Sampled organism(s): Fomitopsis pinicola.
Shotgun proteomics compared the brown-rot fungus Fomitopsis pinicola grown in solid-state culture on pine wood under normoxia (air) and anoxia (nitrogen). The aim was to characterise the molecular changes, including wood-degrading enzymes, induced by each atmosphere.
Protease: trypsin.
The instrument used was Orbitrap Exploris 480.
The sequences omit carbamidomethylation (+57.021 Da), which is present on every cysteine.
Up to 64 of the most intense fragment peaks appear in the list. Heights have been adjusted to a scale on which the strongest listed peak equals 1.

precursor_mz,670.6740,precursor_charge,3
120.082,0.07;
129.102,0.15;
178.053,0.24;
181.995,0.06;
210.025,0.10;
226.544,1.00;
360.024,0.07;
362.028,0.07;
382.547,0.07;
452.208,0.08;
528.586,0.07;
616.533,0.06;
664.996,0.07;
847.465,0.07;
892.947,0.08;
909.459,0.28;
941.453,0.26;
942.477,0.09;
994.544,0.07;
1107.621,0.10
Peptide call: KPGM(ox)SRDDLFSTNASVIR
Match confidence: 90%
Monoisotopic mass: 2009.0000 Da; Precursor error: +0.1 ppm; Matched intensity: 35%; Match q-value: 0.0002
Peak identities:
- immonium F, 120.082
- b8++, 452.208
- precursor-NH3+++, 664.996
- y8, 847.465
- y16++, 892.947
- b17-H2O++, 909.459
- y17++, 941.453
- y9, 994.544
- y10, 1107.621